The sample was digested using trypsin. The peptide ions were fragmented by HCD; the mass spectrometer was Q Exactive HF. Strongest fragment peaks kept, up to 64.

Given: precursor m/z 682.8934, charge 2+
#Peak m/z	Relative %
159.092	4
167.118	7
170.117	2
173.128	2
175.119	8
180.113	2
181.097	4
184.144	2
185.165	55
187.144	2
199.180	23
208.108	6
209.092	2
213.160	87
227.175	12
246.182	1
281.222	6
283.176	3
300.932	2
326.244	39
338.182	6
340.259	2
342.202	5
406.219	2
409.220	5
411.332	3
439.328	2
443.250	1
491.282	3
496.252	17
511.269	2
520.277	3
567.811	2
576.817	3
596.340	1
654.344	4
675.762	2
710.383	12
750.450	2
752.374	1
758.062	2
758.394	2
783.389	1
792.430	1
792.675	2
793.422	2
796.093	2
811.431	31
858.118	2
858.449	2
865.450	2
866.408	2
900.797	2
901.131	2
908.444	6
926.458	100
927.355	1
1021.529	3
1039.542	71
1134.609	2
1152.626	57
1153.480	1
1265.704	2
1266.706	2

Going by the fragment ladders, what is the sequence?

For precursor m/z 682.8934 and charge 2+: neutral mass 1363.772 Da.

In the y series, reading runs from the C-terminus and begins at water plus a proton (19.018):
y1 175.119: +156.101 = R
y2 338.182: +163.063 = Y
y3 409.220: +71.038 = A
y4 496.252: +87.032 = S
y? 710.383: +214.131 = possibly L/I + T (order not shown)
y? 811.431: +101.048 = T
y? 926.458: +115.027 = D
y? 1039.542: +113.084 = L/I
y? 1152.626: +113.084 = L/I
y? 1265.704: +113.078 = L/I
Subtract the last y ion from the whole peptide (MH+): 99.08 = V

b series, N-terminal end first, starting from the mass of a proton (1.007):
b2 213.160: +212.153 = possibly L/I + V (order not shown)
b3 326.244: +113.084 = L/I
b4 439.328: +113.084 = L/I

The steps fix VLLLDT{214.131}SAYR, where a mass stands for residues that they leave open. Leu and Ile weigh the same, so both are written L.

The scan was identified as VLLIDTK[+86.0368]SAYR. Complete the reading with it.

- K[+86.0368]: calculated 214.132, observed 214.131
Total: 1363.771 Da calculated, 1363.772 Da from the precursor.

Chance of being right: 90%
What each peak is: y1 at 175.119, a2 at 185.165, int LL-CO at 199.180, b2 at 213.160, int LL at 227.175, b3 at 326.244, y2 at 338.182, int LLI at 340.259, int LID at 342.202, y6²⁺ at 406.219, y3 at 409.220, a4 at 411.332, b4 at 439.328, int LIDT at 443.250, y4 at 496.252, y8-H2O²⁺ at 511.269, y8²⁺ at 520.277, y9-H2O²⁺ at 567.811, y9²⁺ at 576.817, y5 at 710.383, y6-H2O at 793.422, y6 at 811.431, y7-H2O at 908.444, y7 at 926.458, y8-H2O at 1021.529, y8 at 1039.542, y9-H2O at 1134.609, y9 at 1152.626, y10 at 1265.704, y10+i at 1266.706